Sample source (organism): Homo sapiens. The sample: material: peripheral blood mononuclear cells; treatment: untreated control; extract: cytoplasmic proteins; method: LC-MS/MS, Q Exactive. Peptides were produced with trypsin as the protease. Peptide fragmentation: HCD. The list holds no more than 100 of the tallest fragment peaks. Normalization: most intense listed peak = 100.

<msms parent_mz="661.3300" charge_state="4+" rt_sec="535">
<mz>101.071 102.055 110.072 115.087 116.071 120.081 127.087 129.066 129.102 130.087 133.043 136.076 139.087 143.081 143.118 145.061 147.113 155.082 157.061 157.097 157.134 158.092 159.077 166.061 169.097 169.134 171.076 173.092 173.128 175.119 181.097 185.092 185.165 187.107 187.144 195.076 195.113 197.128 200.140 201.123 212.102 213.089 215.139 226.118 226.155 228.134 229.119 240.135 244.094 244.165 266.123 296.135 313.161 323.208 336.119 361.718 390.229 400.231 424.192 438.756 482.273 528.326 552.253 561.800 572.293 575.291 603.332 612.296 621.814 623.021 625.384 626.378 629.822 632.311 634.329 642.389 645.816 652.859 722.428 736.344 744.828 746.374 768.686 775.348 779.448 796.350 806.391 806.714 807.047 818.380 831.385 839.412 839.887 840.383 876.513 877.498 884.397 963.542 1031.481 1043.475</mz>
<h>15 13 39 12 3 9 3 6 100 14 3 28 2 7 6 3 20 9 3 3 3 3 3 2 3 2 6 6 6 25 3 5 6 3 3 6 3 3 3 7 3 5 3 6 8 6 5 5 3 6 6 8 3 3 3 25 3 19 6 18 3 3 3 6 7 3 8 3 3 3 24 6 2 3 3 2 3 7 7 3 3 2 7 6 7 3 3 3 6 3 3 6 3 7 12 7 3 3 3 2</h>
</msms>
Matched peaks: 175.119 is y1, 400.231 is y4, 528.326 is y5, 625.384 is y6, 722.428 is y7, 361.718 is y7++, 779.448 is y8, 390.229 is y8++, 876.513 is y9, 438.756 is y9++, 963.542 is y10, 482.273 is y10++, 603.332 is y12++, 652.859 is y13++, 621.814 is y25++++, 159.077 is b2, 296.135 is b3, 424.192 is b4, 552.253 is b5, 840.383 is b17++, 158.092 is y1-NH3, 831.385 is b17-H2O++, 226.118 is internal PAG, 244.094 is internal GDA, 323.208 is internal PPK, 101.071 is imm. Q, 102.055 is imm. E, 110.072 is imm. H
Interpretation: ASHQQN[Deamidated]GDAGGDAKVELSPGPPKPAGR (0.95)
Elemental formula: C110H176N36O40 | Theoretical neutral mass: 2641.2845 Da | Precursor mass error: +2.4 ppm | Share of listed intensity explained: 38% | Neutral mass: 2641.291 Da